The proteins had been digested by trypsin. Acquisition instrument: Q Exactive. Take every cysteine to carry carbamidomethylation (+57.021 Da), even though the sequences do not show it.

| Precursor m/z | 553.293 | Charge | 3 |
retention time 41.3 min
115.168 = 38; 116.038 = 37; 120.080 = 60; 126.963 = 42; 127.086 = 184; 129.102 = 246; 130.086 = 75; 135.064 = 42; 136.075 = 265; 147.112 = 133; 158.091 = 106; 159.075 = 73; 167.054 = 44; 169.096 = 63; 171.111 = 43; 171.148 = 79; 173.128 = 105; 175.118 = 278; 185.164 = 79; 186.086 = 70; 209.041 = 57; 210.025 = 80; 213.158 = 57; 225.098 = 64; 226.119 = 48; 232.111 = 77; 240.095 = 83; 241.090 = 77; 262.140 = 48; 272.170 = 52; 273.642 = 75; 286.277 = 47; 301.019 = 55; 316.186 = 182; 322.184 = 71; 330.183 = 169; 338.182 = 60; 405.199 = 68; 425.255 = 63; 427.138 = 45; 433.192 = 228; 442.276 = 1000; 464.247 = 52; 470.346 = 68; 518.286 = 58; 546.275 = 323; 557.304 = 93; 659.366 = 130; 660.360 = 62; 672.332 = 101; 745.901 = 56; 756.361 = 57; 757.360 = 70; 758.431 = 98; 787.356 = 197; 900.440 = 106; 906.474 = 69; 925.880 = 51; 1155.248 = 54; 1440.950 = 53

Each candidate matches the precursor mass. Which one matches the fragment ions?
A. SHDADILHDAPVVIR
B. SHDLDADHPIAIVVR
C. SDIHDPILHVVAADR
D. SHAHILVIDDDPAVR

Option D. A count of matched b and y ions gives 2 for A, 2 for B, 1 for C and 13 for D.

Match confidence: high
Explained peaks: 175.118 [y1] | 442.276 [y4] | 557.304 [y5] | 672.332 [y6] | 787.356 [y7] | 900.440 [y8] | 225.098 [b2] | 433.192 [b4] | 546.275 [b5] | 273.642 [b5^2+] | 659.366 [b6] | 330.183 [b6^2+] | 758.431 [b7] | 158.091 [y1-NH3] | 425.255 [y4-NH3] | 405.199 [a4] | 169.096 [int PA] | 171.111 [int AV] | 185.164 [int LV-CO] | 213.158 [int LV] | 322.184 [int AHI]